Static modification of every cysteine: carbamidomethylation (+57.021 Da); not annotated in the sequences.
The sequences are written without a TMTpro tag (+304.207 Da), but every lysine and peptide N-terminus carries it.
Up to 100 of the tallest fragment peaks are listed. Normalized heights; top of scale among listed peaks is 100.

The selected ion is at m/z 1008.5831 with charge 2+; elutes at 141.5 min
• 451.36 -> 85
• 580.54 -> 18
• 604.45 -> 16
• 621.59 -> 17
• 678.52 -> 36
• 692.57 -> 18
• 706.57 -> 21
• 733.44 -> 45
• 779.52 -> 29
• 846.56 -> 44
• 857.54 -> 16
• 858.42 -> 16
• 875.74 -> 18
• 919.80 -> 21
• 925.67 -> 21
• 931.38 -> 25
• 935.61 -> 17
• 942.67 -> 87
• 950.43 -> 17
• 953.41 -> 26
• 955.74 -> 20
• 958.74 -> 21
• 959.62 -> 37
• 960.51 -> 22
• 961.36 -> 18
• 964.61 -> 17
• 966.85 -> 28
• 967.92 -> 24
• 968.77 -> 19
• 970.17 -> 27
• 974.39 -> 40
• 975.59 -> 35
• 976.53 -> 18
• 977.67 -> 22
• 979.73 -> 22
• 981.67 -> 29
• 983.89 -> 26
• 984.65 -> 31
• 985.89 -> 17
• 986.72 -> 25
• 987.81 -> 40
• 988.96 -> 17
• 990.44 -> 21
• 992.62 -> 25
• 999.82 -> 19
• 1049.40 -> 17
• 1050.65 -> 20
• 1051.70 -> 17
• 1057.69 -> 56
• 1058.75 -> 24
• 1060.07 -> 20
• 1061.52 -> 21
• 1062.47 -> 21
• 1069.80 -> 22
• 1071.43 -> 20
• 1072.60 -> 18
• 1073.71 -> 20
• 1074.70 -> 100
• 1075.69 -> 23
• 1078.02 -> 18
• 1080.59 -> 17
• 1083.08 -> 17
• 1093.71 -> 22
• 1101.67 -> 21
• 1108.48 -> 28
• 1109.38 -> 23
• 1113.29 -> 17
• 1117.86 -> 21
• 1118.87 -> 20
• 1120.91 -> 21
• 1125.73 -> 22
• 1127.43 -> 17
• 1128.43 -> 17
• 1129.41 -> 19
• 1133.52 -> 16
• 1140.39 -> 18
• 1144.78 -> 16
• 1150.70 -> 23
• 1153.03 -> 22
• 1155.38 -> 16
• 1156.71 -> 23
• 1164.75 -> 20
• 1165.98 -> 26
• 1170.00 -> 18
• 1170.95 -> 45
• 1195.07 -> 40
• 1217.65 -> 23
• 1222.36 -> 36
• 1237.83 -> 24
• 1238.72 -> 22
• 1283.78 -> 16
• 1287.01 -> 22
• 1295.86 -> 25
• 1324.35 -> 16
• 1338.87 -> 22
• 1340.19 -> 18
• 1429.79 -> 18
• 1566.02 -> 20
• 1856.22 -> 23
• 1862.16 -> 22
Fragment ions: b7 (1074.70) | y6 (942.67) | y1 (451.36) | y7 (1057.69) | y8 (1170.95) | b4 (733.44) | b5 (846.56) | b6 (959.62) | y4 (678.52) | y5 (779.52) | b8 (1237.83) | y7 isotope (1058.75) | b7 isotope (1075.69) | b9 (1338.87) | b6 isotope (960.51) | b8 isotope (1238.72) | b12 (1566.02) | precursor-H2O++ (999.82) | y3 (621.59) | b3 (604.45) | y9 (1283.78)
Putative peptide: GLEELIDYTGGLK
Confidence: 0.99
PTMs: only the fixed ones; Calculated monoisotopic mass: 2015.1436 Da; Precursor mass error: +4.0 ppm; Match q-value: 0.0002; Protein's organism: Homo sapiens; Measured neutral mass: 2015.152 Da; Order not shown by the fragments: G1-E3, G11-L12

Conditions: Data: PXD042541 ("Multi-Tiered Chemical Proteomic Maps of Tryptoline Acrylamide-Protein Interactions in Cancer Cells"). Organism of origin: Homo sapiens. Sample conditions: strain: Ramos; material: cells. Enzyme used for proteolysis: trypsin. MS2 fragmentation method: CID. Fragment masses are of low resolution, good to about 0.5 m/z.